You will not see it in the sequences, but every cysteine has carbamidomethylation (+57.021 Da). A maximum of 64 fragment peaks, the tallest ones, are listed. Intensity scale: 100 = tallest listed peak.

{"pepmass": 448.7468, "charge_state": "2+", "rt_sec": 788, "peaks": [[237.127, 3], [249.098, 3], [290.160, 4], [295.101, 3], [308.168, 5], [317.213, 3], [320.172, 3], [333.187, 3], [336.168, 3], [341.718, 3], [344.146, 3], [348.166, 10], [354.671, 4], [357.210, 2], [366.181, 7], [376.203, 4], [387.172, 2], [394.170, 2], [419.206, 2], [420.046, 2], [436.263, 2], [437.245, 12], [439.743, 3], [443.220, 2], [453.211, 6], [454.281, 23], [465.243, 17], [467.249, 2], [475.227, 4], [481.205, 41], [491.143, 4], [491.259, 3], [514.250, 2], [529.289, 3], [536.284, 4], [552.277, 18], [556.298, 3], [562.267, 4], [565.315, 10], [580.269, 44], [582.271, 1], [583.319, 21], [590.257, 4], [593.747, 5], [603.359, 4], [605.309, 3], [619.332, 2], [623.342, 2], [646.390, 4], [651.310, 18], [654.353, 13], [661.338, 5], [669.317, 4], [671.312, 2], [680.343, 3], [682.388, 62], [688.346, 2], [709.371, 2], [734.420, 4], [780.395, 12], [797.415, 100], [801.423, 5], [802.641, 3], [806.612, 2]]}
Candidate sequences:
#1 VDVEHVAK - 99%
Formula: C39H65N11O13
Calculated monoisotopic mass: 895.4763 Da
Matched intensity: 68%
Bond coverage: 5 of 7
Protein: site-specific DNA-methyltransferase (adenine-specific) (Fjoh_4393, A5FBM8)
Location: 447-454
Protein's organism: Flavobacterium johnsoniae
Measured neutral mass: 895.479 Da
Stretches of unproven order: V6-K8
Annotated peaks: y3 = 317.21 | y6-17^2+ = 333.19 | int DVE = 344.15 | y4-18 = 436.26 | y4-17 = 437.25 | precursor-18^2+ = 439.74 | b4 = 443.22 | y4 = 454.28 | int VEHV = 465.24 | int DVEH = 481.21 | a5 = 552.28 | b5-18 = 562.27 | y5-18 = 565.32 | b5 = 580.27 | y5 = 583.32 | b6-18 = 661.34 | y6 = 682.39 | y7-17 = 780.40 | y7 = 797.42

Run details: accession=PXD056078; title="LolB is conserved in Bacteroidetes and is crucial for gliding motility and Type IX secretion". The origin of the sample is Flavobacterium johnsoniae. Proteolysis was carried out with trypsin. Measured on timsTOF Pro.